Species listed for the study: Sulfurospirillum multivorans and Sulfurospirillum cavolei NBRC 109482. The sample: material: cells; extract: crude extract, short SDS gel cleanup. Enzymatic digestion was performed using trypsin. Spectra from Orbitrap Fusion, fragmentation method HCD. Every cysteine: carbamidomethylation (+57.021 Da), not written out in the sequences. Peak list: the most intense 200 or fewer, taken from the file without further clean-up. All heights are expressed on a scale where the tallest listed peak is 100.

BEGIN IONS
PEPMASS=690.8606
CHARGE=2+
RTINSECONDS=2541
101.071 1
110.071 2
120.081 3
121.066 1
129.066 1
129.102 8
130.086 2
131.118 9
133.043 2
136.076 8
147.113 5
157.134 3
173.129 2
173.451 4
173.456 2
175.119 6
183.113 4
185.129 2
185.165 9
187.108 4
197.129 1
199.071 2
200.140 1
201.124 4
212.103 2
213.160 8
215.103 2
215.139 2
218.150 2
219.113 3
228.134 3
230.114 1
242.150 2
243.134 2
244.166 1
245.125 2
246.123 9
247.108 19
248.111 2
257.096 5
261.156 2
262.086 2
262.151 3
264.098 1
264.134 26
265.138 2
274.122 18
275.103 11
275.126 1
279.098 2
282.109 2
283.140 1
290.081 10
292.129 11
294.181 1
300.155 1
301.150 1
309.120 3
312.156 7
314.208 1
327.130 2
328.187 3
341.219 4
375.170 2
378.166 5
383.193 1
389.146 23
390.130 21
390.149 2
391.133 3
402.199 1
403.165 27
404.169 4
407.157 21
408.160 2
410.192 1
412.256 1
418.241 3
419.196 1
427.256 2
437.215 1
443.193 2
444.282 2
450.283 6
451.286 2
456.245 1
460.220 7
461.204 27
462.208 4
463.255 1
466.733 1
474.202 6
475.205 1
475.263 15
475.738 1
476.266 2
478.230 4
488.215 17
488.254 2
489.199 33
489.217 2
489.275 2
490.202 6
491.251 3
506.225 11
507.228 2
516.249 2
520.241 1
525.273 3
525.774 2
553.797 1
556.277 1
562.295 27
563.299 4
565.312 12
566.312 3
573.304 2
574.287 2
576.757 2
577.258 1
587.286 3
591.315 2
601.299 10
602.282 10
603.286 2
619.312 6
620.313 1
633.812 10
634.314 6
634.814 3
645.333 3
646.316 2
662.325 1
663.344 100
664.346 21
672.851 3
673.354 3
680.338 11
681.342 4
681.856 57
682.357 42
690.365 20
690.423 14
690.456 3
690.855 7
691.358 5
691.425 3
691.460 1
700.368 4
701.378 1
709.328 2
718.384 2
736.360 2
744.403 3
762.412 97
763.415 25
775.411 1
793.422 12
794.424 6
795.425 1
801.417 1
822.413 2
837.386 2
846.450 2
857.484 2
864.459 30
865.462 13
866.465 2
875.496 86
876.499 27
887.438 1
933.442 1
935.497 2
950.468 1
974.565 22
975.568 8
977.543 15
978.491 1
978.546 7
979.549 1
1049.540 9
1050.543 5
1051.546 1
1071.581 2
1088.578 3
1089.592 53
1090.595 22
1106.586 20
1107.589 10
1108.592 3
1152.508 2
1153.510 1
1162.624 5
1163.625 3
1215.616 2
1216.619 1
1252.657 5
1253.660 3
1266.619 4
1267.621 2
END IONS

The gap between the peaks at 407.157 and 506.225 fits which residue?
The observed gap, 99.068, agrees with the residue mass of valine (V), 99.068.

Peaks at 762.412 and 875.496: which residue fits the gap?
Measured gap 113.084 versus residue mass 113.084: a match to leucine or isoleucine (L/I).

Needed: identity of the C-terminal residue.
R, arginine.

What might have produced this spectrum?
QYDVLVTSGGVSR [99%]

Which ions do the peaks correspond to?
y1 +R	175.119
y2 +S	262.151
y4 +GV	418.241
y5 +G	475.263
y6 +S	562.295
y7 +T	663.344
y8 +V	762.412
y9 +L	875.496
y10 +V	974.565
y11 +D	1089.592
y12 +Y	1252.657
b2 +QY	292.129
b3 +D	407.157
b4 +V	506.225
b5 +L	619.312
b6 +V	718.384
y2-NH3	245.125
y7-H2O	645.333
y7-NH3	646.316
y8-H2O	744.403
y9-H2O	857.484
y11-H2O	1071.581
b2-H2O	274.122
b2-NH3	275.103
b3-H2O	389.146
b3-NH3	390.130
b4-H2O	488.215
b4-NH3	489.199
b5-H2O	601.299
b5-NH3	602.282
b6-H2O	700.368
b7-H2O	801.417
a1	101.071
a2	264.134
a4	478.230
a5	591.315
prec-H2O++	681.856
int VT-CO	173.129
int VT-H2O	183.113
int VL-CO	185.165
int VS	187.108
int VT	201.124
int VL	213.160
int DV	215.103
int YD	279.098
int SGGV	301.150
int LVT	314.208
int DVL	328.187
int YDV	378.166
int DVLV	427.256
int YDVL	491.251
imm. Y	136.076
a2 isotope	265.138
b2-H2O isotope	275.126
b3-H2O isotope	390.149
b3-NH3 isotope	391.133
b3 isotope	408.160
y5 isotope	476.266
b4-H2O isotope	489.217
b4-NH3 isotope	490.202
b4 isotope	507.228
y6 isotope	563.299
b5-NH3 isotope	603.286
b5 isotope	620.313
y7 isotope	664.346
prec-H2O++ isotope	682.357
b6-H2O isotope	701.378
y8 isotope	763.415
y9 isotope	876.499
y10 isotope	975.568
y11 isotope	1090.595
y12 isotope	1253.660

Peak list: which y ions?
y1, y2, y4, y5, y6, y7, y8, y9, y10, y11 and y12.

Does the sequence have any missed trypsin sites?
None were missed.

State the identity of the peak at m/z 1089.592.
m/z 1089.592 is labelled y11, which refers to the last 11 residues (DVLVTSGGVSR), charge 1+.

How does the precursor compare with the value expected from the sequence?
Theory gives m/z 690.8595; the error is then +1.6 ppm.